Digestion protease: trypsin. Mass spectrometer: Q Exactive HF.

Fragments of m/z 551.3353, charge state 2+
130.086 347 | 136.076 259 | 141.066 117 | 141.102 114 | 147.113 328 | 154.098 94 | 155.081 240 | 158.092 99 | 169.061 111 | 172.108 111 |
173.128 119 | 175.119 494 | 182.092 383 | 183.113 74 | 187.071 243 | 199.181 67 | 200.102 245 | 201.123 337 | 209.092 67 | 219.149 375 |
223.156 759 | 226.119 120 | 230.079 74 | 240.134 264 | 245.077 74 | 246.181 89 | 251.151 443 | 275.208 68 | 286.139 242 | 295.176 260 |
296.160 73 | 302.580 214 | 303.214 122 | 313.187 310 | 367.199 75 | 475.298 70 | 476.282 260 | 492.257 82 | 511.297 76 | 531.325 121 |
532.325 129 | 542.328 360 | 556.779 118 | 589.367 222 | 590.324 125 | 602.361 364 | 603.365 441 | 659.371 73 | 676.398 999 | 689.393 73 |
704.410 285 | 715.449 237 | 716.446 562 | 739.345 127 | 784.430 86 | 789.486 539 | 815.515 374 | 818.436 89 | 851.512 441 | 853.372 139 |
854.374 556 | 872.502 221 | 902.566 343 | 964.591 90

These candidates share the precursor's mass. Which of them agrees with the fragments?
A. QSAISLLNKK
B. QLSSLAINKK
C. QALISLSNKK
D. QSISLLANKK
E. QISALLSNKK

Chosen: C (QALISLSNKK).

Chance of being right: 99%
Peaks accounted for: 147.11 is y(1), 275.21 is y(2), 476.28 is y(4), 589.37 is y(5), 676.40 is y(6), 789.49 is y(7), 902.57 is y(8), 200.10 is b(2), 313.19 is b(3), 130.09 is y(1)-NH3, 659.37 is y(6)-NH3, 182.09 is b(2)-H2O, 295.18 is b(3)-H2O, 296.16 is b(3)-NH3, 172.11 is a(2), 542.33 is precursor-H2O²⁺